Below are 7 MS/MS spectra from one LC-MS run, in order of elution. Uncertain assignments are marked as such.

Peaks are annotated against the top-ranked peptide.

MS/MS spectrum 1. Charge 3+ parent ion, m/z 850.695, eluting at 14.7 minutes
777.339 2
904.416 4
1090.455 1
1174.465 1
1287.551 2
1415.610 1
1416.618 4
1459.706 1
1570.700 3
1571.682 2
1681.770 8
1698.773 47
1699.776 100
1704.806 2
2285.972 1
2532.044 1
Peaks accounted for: no ion series assigned
Putative peptide: unassigned

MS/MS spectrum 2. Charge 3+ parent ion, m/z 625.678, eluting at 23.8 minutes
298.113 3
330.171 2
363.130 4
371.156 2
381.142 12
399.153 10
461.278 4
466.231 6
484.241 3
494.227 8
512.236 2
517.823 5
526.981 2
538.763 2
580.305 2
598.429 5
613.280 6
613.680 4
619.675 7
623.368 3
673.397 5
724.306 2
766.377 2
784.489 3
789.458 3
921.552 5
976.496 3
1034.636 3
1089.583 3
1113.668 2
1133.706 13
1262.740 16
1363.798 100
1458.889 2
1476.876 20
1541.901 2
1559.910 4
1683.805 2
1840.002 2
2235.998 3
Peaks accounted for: 598.429 (y5) | 784.489 (y7) | 921.552 (y8) | 461.278 (y8^2) | 1034.636 (y9) | 517.823 (y9^2) | 1133.706 (y10) | 1262.740 (y11) | 1363.798 (y12) | 1476.876 (y13) | 789.458 (y14^2) | 399.153 (b4) | 512.236 (b5) | 613.280 (b6) | 623.368 (y11-17^2) | 673.397 (y12-18^2) | 1458.889 (y13-18) | 1559.910 (y14-18) | 381.142 (b4-18) | 494.227 (b5-18) | 724.306 (b7-18) | 371.156 (a4) | 484.241 (a5) | 619.675 (precursor-18^3)
Putative peptide: [Glu->pyro-Glu]-EGETITEVIHGEPIIKK
Estimated probability: 0.65

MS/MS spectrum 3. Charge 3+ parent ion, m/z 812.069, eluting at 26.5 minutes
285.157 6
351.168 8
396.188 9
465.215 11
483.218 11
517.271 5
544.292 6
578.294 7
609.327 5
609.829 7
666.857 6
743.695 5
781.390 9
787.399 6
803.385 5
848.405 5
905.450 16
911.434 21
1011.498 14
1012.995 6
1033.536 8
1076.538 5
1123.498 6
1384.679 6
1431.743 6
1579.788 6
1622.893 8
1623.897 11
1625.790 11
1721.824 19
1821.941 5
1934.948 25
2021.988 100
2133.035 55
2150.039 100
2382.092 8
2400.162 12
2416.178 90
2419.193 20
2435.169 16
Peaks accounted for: 848.405 (y7) | 905.450 (y8) | 1033.536 (y9) | 517.271 (y9^2) | 609.327 (y11^2) | 1431.743 (y13) | 911.434 (y16^2) | 1934.948 (y17) | 2021.988 (y18) | 1011.498 (y18^2) | 2150.039 (y19) | 285.157 (b2) | 2133.035 (y19-17) | 396.188 (b3-17) | 483.218 (b4-17) | 609.829 (y11^2+i)
Putative peptide: [Carbamidomethyl]-QVQSLTC[Carbamidomethyl]EVDALKGTNESLER
Estimated probability: 0.35

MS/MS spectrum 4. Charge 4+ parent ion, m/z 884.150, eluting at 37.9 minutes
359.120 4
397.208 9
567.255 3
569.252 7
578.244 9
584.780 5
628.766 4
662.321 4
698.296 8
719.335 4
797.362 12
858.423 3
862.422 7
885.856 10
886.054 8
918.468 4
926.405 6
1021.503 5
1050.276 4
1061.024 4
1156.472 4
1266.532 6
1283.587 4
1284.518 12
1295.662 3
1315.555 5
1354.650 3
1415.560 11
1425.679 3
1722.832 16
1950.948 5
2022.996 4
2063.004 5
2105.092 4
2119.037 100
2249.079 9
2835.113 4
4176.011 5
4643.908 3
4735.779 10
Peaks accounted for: 1021.503 (y8) | 584.780 (y9^2) | 1283.587 (y10) | 1354.650 (y11) | 1425.679 (y12) | 1722.832 (y15) | 918.468 (y16^2) | 1950.948 (y17) | 2119.037 (y19) | 569.252 (b5) | 698.296 (b6) | 797.362 (b7) | 926.405 (b8) | 578.244 (b10^2) | 1284.518 (b11) | 1415.560 (b12) | 359.120 (int END) | 397.208 (int PADL)
Putative peptide: SHC[Carbamidomethyl]IAEVENDEMPADLPSLAADFVESK[Carbamidomethyl]DVC[Carbamidomethyl]K
Estimated probability: 0.30
Next best: SHC[Carbamidomethyl]IAEVENDEMPADLPSLAADFVE[Carbamidomethyl]SKDVC[Carbamidomethyl]K, probability 0.20; SHC[Carbamidomethyl]IAEVENDEMPADLPSLAADFVESKD[Carbamidomethyl]VC[Carbamidomethyl]K, probability 0.20

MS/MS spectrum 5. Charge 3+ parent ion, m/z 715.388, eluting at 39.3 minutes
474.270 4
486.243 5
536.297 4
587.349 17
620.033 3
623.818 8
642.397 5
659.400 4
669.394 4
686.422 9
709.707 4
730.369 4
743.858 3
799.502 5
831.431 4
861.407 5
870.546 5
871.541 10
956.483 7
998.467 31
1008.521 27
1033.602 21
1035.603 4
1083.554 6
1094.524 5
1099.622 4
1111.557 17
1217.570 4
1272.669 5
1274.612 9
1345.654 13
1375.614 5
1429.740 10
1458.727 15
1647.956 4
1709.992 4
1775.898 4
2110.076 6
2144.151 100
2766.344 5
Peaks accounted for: 474.270 (y4) | 587.349 (y5) | 686.422 (y6) | 799.502 (y7) | 870.546 (y8) | 1033.602 (y9) | 1709.992 (y15) | 861.407 (b7) | 998.467 (b8) | 1111.557 (b9) | 1274.612 (b10) | 1345.654 (b11) | 1458.727 (b12) | 669.394 (y6-17) | 1094.524 (b9-17) | 1083.554 (a9) | 709.707 (precursor-17^3) | 2144.151 (precursor)
Putative peptide: [Carbamidomethyl]-DDFKGLQHLYALVLVNNK
Estimated probability: 0.50
Next best: DDFK[Carbamidomethyl]GLQHLYALVLVNNK, probability 0.05; DD[Carbamidomethyl]FKGLQHLYALVLVNNK, probability 0.05; D[Carbamidomethyl]DFKGLQHLYALVLVNNK, probability 0.05

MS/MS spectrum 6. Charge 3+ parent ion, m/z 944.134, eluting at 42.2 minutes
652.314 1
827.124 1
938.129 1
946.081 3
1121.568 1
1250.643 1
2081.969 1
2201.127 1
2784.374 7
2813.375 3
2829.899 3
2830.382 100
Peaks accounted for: no ion series assigned
Putative peptide: none found

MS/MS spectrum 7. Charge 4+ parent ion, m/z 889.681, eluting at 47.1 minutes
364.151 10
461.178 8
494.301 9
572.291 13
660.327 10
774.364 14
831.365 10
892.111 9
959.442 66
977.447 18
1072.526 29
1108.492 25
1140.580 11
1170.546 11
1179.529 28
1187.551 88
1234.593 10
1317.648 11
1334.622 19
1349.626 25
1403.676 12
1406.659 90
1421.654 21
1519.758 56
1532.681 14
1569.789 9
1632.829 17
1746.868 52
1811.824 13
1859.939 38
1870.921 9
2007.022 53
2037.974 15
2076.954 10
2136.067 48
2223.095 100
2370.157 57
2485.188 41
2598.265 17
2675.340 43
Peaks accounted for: 494.301 (y4) | 977.447 (y8) | 774.364 (b7) | 959.442 (b9) | 1072.526 (b10) | 1187.551 (b11) | 1334.622 (b12) | 1421.654 (b13) | 1532.681 (b14-18) | 364.151 (int FSE)
Putative peptide: KLDTNSDGQLDFSEFLN[Ammonia-loss]LIGGLAM[Oxidation]AC[Carbamidomethyl]HDSFLK
Estimated probability: 0.30

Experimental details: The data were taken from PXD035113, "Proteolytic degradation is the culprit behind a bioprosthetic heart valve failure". The sample is from Homo sapiens. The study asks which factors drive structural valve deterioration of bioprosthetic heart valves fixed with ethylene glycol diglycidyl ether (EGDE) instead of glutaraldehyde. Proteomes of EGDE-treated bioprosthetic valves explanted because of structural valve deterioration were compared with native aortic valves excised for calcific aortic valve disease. Leaflet tissue homogenised in T-PER with protease inhibitors, acetone precipitation, urea, DTT/iodoacetamide, trypsin digestion, C18 ZipTip desalting; nanoUHPLC C18 (Bruker Fifteen column), timsTOF Pro DDA-PASEF, positive mode. Enzymatic digestion was performed using trypsin.